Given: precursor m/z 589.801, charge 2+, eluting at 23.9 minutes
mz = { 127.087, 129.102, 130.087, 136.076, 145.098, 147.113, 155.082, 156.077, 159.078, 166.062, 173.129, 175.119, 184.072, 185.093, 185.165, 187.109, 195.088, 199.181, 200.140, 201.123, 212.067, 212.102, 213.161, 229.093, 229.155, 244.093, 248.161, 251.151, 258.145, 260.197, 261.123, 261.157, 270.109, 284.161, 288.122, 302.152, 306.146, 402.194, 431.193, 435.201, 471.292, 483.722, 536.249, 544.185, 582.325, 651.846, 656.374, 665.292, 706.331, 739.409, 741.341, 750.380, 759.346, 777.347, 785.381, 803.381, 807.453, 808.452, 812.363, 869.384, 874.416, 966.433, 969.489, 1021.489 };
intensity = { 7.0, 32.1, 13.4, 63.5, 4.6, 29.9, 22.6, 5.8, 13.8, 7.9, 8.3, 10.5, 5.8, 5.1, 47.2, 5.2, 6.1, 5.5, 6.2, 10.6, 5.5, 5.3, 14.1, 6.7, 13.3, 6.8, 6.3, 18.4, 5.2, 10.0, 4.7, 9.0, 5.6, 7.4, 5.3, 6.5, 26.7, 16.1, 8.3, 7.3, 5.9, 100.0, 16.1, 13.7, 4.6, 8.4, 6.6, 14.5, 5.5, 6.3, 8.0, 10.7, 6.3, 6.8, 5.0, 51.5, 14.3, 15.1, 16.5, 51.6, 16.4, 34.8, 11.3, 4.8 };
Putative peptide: LVPGFETC(+57.02)QK (confidence 0.99)
Modifications: carbamidomethylation on C8 | Calculated mass: 1177.5801 Da | Explained intensity: 43% | Bonds covered: 7 of 9 | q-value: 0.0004 | Residues whose order the peaks leave open: L1-V2, C8-Q9
Ion assignments: 147.113 (y1); 435.201 (y3); 536.249 (y4); 665.292 (y5); 812.363 (y6); 869.384 (y7); 966.433 (y8); 483.722 (y8^2); 213.161 (b2); 129.102 (y1-H2O); 130.087 (y1-NH3); 258.145 (y2-NH3); 185.165 (a2); 302.152 (int PGF); 431.193 (int PGFE)

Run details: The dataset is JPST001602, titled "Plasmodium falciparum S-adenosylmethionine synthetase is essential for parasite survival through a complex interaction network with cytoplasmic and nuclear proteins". Recorded for this sample: organism: Plasmodium falciparum; strain: NF54; extract: streptavidin pull-down of biotinylated proteins; method: nanoLC-MS/MS Orbitrap Exploris 480 DDA positive mode. The digesting enzyme was trypsin. The peptide ions were fragmented by HCD.